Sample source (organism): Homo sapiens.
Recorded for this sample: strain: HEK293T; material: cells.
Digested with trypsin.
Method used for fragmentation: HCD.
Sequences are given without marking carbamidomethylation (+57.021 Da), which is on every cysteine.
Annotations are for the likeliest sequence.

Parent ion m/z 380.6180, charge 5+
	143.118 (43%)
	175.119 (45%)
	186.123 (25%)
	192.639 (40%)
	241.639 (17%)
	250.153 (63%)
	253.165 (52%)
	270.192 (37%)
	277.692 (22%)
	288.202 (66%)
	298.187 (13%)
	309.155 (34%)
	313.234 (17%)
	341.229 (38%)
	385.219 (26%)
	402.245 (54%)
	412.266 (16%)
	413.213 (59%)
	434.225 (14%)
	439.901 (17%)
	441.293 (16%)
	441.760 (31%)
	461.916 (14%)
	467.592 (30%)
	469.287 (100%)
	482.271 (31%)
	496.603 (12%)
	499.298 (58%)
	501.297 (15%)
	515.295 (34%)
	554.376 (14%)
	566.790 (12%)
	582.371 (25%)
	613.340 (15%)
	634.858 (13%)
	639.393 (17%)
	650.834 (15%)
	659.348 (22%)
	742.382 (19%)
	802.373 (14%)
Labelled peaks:
m/z 175.119: y1
m/z 288.202: y2
m/z 402.245: y3
m/z 499.298: y4
m/z 250.153: y4++
m/z 613.340: y5
m/z 742.382: y6
m/z 566.790: y9++
m/z 659.348: y11++
m/z 439.901: y11+++
m/z 496.603: y13+++
m/z 270.192: b2
m/z 341.229: b3
m/z 412.266: b4
m/z 469.287: b5
m/z 582.371: b6
m/z 639.393: b7
m/z 441.760: b9++
m/z 515.295: b10++
m/z 467.592: b13+++
m/z 385.219: y3-NH3
m/z 482.271: y4-NH3
m/z 241.639: y4-NH3++
m/z 650.834: y11-NH3++
m/z 253.165: b2-NH3
m/z 634.858: b12-H2O++
m/z 313.234: a3
m/z 441.293: a5
m/z 554.376: a6
m/z 186.123: internal GK
Peptide: LRAAGIGKDFKENPNLR
Confidence: 0.99
Modifications: none
Formula: C83H139N27O24
Calculated monoisotopic mass: 1898.0486 Da
Error: +2.6 ppm
Share of listed intensity explained: 78%
From protein: Serine/threonine-protein kinase PRP4 homolog (PRP4K, Q13523)
Location: 649-665
Protein's organism: Homo sapiens